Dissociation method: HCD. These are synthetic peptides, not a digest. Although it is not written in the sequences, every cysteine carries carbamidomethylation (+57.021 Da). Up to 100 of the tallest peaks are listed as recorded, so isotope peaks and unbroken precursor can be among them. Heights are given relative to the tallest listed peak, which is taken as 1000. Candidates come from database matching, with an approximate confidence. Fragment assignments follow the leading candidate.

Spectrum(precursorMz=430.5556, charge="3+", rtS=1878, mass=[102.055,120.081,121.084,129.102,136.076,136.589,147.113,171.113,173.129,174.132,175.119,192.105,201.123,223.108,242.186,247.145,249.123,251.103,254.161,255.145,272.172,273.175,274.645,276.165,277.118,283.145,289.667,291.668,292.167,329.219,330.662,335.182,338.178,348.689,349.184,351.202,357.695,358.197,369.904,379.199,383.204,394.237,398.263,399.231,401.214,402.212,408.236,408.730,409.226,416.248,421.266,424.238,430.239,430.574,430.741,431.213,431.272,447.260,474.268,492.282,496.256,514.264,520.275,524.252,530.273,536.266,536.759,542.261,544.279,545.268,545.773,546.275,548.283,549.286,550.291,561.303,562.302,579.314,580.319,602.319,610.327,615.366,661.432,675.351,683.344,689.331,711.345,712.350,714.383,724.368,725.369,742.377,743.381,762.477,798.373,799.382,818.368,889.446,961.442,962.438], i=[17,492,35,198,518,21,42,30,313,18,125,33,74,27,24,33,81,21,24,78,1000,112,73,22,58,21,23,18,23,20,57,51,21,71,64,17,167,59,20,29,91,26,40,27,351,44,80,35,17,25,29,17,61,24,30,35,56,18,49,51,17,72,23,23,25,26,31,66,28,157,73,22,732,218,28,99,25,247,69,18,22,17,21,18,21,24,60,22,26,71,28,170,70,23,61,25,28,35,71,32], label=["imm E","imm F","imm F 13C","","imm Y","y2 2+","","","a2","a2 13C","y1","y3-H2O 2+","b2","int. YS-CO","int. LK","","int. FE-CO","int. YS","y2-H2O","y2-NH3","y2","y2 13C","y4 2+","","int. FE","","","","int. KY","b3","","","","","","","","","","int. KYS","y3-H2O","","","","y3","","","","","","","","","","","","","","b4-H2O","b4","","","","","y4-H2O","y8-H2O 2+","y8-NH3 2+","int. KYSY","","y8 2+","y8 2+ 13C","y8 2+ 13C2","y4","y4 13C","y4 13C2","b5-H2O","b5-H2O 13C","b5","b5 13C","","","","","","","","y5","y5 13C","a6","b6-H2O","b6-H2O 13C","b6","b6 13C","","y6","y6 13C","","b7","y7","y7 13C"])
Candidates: {"SLKYSYFEPR": 0.99}
Modified residues: none
Chemical formula: C61H88N14O17
Calculated mass: 1288.6452 Da
Precursor error: -0.2 ppm
Share of listed intensity explained: 77%
Precursor neutral mass: 1288.645 Da
Order taken from the database: S1-L2